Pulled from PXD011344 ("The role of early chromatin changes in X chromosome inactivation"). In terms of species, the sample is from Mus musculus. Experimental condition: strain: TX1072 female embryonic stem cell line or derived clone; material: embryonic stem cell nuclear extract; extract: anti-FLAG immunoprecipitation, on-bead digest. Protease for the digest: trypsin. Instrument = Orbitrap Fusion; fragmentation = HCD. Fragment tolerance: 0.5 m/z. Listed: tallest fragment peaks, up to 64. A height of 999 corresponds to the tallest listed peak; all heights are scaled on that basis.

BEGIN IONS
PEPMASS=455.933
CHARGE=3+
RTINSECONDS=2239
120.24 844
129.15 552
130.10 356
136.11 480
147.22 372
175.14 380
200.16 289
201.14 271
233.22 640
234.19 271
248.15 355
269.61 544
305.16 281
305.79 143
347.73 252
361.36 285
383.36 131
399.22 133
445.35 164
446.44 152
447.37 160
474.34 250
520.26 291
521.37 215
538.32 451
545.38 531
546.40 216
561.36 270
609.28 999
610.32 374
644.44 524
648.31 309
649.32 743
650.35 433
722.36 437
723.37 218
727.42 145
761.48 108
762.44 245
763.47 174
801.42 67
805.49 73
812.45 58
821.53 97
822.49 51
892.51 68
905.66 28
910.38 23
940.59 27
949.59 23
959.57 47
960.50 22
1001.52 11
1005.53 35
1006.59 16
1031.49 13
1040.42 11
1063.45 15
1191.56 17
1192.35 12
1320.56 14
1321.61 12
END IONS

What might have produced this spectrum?
RHEDAIVALLTK
Match confidence: 99%

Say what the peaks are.
- 129.15: a1 or y1-H2O
- 147.22: y1
- 248.15: y2
- 269.61: b4^2+
- 305.16: b5^2+
- 361.36: y3
- 474.34: y4
- 520.26: b4-H2O
- 538.32: b4
- 545.38: y5
- 546.40: y5 isotope
- 609.28: b5
- 644.44: y6
- 722.36: b6
- 723.37: b6 isotope
- 821.53: b7
- 822.49: b7 isotope
- 892.51: b8
- 1005.53: b9
- 1006.59: b9 isotope

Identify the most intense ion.
Peak m/z 609.28 -> b5: the first 5 residues (RHEDA), charge 1+.

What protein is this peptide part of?
Protein TALPID3 (Talpid3, E9PV87), residues 1301 to 1312 (other genes whose proteins hold it: 2).

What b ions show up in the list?
b4, b5, b6, b7, b8 and b9.

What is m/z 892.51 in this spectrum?
Identity of m/z 892.51: b8 - the first 8 residues (RHEDAIVA), charge 1+.